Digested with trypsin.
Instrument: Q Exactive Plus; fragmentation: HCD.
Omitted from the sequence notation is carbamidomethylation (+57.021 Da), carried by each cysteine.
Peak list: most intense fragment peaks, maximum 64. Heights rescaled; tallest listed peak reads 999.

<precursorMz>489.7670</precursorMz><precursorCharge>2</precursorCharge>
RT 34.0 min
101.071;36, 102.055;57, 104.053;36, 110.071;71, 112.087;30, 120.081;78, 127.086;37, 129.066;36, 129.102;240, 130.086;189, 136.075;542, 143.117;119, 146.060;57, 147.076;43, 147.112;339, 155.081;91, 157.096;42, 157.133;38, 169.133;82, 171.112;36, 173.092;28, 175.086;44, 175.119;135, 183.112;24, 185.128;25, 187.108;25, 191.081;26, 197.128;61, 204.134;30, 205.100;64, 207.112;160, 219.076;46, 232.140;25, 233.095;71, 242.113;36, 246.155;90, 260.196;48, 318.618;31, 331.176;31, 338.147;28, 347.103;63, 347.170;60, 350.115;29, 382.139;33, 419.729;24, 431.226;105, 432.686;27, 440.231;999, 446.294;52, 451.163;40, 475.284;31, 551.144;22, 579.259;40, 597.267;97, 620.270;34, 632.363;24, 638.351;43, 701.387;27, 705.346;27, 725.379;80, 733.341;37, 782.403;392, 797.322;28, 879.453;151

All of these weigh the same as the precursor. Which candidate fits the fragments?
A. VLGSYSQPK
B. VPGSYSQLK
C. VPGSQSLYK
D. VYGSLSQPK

VPGSYSQLK, option B. Matched b and y ions stand at 3 for A, 9 for B, 7 for C and 3 for D.

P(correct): 0.99
Ions assigned:
147.112 y_1
260.196 y_2
475.284 y_4
638.351 y_5
725.379 y_6
782.403 y_7
879.453 y_8
440.231 y_8^2
197.128 b_2
129.102 y_1-H2O
130.086 y_1-NH3
431.226 y_8-H2O^2
169.133 a_2
127.086 internal PG-CO
155.081 internal PG
242.113 internal PGS
620.270 internal PGSYSQ
101.071 Imm-Q
136.075 Imm-Y